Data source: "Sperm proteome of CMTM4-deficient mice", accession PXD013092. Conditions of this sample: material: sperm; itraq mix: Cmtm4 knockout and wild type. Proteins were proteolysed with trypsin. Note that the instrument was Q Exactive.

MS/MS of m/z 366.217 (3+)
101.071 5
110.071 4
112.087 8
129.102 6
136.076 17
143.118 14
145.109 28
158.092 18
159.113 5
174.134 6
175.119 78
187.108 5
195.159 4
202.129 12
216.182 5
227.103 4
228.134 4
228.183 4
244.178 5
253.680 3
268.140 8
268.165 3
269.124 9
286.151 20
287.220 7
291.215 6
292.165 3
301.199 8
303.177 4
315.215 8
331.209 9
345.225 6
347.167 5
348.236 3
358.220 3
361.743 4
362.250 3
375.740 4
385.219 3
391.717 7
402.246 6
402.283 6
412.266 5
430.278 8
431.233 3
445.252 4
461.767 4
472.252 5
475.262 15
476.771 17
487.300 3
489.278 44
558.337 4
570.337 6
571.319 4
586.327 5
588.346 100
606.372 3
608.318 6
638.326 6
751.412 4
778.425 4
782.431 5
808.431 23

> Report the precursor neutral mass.
1095.629 Da, where the mass equals 3 times (m/z − 1.00728).

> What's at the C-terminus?
That is arginine (R).

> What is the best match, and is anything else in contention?
1. (itraq4)-GIYK(itraq4)GDR (confidence 95%)

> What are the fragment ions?
112.087 imm. R-NH3 | 136.076 imm. Y | 145.109 cleaved tag | 158.092 y1-NH3 | 174.134 a1 | 175.119 y1 | 202.129 b1 | 287.220 a2 | 315.215 b2 | 347.167 y3 | 375.740 b4 2+ | 391.717 y5 2+ | 445.252 internal-K(itraq4)GD | 461.767 b6 2+ | 606.372 internal-IYK(itraq4)G | 608.318 internal-YK(itraq4)GD | 782.431 y5

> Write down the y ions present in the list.
y1, y3 and y5.

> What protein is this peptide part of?
Transmembrane emp24 domain-containing protein 2 (Tmed2, Q9R0Q3), residues 68 to 74.